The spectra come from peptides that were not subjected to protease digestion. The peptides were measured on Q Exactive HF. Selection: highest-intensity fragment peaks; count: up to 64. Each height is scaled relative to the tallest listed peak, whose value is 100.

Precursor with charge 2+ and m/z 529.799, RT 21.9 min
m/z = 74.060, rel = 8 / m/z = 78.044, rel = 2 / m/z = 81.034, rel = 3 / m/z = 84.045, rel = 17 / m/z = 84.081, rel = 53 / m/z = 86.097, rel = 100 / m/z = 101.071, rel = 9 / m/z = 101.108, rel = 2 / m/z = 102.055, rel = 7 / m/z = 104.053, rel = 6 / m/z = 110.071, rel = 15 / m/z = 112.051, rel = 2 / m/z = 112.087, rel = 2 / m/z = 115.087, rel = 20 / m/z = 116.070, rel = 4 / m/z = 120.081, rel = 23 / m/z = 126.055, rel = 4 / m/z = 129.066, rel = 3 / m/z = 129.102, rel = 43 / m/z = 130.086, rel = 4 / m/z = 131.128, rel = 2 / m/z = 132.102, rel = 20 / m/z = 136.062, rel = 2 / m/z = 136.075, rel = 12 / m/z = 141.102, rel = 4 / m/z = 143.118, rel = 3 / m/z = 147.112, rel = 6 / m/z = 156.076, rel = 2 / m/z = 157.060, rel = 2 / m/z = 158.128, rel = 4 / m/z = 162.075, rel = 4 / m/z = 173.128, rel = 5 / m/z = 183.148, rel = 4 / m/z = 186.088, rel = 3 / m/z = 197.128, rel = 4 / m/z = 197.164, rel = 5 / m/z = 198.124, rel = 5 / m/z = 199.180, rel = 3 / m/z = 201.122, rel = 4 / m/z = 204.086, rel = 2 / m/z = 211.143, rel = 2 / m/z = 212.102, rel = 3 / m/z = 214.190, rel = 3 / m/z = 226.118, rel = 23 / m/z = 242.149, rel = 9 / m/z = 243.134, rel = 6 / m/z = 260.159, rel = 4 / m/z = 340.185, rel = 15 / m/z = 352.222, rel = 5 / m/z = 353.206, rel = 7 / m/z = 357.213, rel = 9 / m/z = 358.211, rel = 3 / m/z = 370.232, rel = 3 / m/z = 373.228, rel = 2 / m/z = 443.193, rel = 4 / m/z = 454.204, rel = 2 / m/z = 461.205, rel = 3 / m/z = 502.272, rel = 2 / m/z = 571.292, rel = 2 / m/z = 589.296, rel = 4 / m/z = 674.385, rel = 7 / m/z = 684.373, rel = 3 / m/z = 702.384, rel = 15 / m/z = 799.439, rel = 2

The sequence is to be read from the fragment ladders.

Converting the precursor at m/z 529.799 (2+) to neutral mass gives 1057.583 Da.

y ions: C-terminus first, starting mass water plus a proton (19.018):
y1 132.102: +113.084 = L/I
y2 260.159: +128.057 = Q
y3 357.213: +97.054 = P
Beyond the last y ion, up to the whole peptide (MH+): 701.38 = a stretch of undetermined residues

b ladder from the N-terminus, baseline proton = 1.007:
b(n) 373.228: +372.221 = a stretch of undetermined residues
b(n) 502.272: +129.044 = E
b(n) 589.296: +87.024 = S
b(n) 702.384: +113.088 = L/I
b(n) 799.439: +97.055 = P
What remains between the final b ion and the whole peptide (MH+, less water)? 241.14 = a gap consistent with L/I + Q

From these steps alone: (372.221 Da)ESLPQL. I and L are not distinguished.

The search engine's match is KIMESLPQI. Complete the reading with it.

KIM accounts for the 372.221 gap (calc. 372.220).
The peptide's calculated mass is 1057.584 Da.

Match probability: 0.99
Fragment matches: 84.045 -> imm E-H2O, 84.081 -> imm K-NH3, 86.097 -> imm L/I, 101.071 -> imm Q, 101.108 -> a(1), 102.055 -> imm E, 104.053 -> imm M, 132.102 -> y(1), 214.190 -> a(2), 242.149 -> y(2)-H2O, 243.134 -> y(2)-NH3, 260.159 -> y(2), 340.185 -> y(3)-NH3, 357.213 -> y(3), 373.228 -> b(3), 461.205 -> int(IMES), 502.272 -> b(4), 571.292 -> b(5)-H2O, 589.296 -> b(5), 674.385 -> a(6), 684.373 -> b(6)-H2O, 702.384 -> b(6), 799.439 -> b(7)